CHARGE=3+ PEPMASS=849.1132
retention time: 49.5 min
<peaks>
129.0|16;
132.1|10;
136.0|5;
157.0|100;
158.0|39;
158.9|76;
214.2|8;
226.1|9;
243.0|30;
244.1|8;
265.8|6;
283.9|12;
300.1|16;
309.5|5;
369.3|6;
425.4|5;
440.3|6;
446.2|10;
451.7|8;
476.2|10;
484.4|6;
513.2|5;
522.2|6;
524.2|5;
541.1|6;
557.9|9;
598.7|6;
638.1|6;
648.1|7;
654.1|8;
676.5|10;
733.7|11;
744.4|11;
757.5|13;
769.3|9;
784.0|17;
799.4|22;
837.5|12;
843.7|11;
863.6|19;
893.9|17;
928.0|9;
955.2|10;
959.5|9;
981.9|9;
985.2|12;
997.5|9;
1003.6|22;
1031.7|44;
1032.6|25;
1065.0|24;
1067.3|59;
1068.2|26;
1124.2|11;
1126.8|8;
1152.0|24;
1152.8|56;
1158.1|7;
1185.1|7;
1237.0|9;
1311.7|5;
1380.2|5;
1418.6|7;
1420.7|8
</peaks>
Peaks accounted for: y1-H2O = 129.0; imm(Y) = 136.0; b2-NH3 = 226.1; b2 = 243.0; b3 = 300.1; b5 = 484.4; a6 = 513.2; b6-NH3 = 524.2; b6 = 541.1; b7 = 638.1; y5 = 676.5; y14²⁺ = 784.0; b16²⁺ = 799.4; y19²⁺ = 1031.7; y20²⁺ = 1067.3; y22²⁺ = 1152.0; y13-H2O = 1420.7
Best candidate: NQGLAGPELVKDTGTDTTAPRYLK, highly likely, 90%
Chemical formula: C110H181N31O38
Calculated mass: 2544.3184 Da
Bond coverage: 9 of 23
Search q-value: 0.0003
Protein match: Microtubule-associated protein 6 (Map6, Q7TSJ2)
Neutral mass: 2544.318 Da

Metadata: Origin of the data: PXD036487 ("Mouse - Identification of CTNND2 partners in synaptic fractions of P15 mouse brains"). The sample derives from Mus musculus. The sample: strain: Swiss; material: brain synaptic membrane fraction; time: postnatal day 15. Protease for the digest: trypsin. The mass spectrometer used was Orbitrap Fusion, with HCD as the fragmentation method. Fragments were measured at unit resolution, so match them within 0.5 m/z.